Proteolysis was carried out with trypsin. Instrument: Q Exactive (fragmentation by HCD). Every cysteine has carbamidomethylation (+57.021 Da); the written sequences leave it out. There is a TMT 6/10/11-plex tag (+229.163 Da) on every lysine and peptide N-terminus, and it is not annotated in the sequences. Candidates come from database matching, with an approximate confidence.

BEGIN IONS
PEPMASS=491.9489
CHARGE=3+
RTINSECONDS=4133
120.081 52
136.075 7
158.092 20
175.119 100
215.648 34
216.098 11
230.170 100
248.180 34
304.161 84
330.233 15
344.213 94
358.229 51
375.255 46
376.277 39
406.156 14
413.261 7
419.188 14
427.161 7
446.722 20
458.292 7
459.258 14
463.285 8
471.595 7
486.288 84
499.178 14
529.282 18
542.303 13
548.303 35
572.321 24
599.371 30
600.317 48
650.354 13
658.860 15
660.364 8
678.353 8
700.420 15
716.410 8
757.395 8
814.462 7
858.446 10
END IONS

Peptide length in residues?
Residue count: 10.

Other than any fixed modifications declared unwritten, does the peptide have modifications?
None.

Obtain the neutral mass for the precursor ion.
1472.825 Da. Working: subtract the proton mass 1.00728 from the m/z, then multiply by 3.

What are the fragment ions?
158.092 -> y1-NH3, 175.119 -> y1, 215.648 -> y3^2+, 230.170 -> whole tag, 330.233 -> a1, 358.229 -> b1, 413.261 -> y3-NH3, 458.292 -> a2, 486.288 -> b2, 542.303 -> y4-NH3, 599.371 -> b3, 700.420 -> b4, 757.395 -> y6-NH3, 814.462 -> b5, 858.446 -> y7-NH3

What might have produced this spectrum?
QQLTNTEVRR
P(correct): 99%

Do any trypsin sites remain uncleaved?
After R9; 1 in total.

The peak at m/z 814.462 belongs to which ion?
The annotation at m/z 814.462 is b5, which stands for the first 5 residues (QQLTN), charge 1+.